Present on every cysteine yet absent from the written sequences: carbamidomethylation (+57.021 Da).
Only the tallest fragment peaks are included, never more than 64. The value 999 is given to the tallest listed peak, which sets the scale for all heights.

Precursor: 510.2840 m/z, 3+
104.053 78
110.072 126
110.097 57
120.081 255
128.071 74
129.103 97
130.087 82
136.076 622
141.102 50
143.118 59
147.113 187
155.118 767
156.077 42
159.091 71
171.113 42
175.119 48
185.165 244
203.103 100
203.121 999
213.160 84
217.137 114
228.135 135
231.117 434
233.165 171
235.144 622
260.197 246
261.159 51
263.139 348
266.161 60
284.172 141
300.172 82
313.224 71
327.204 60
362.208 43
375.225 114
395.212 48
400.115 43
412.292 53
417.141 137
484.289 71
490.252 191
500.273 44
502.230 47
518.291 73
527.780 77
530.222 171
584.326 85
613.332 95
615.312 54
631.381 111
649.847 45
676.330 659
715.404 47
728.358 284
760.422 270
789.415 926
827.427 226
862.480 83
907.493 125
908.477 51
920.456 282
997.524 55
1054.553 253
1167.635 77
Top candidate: VYVLGGLVDESIHK
Reliability: 99%
Formula: C70H113N17O21
Calculated monoisotopic mass: 1527.8297 Da
Precursor mass error: +0.3 ppm
Matched intensity: 33%
Cleavages seen: 10 of 13
Order not fixed by the main ion series: V1-Y2, G6-L7, S11-I12
Peak labels:
imm Y	136.076
a2	235.144
b2	263.139
y6	728.358
y10	1054.553
y7	827.427
y1	147.113
y2	284.172
int LGG	228.135
imm H	110.072
y1-H2O	129.103
y5	613.332
y11^2	584.326
y1-NH3	130.087
y11	1167.635
y10^2	527.780
y4	484.289
y2-H2O	266.161
int VLGG	327.204
y9	997.524
b3	362.208

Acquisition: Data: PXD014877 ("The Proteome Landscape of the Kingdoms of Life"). Proteolytic enzyme: trypsin. Instrument: Q Exactive (fragmentation by HCD).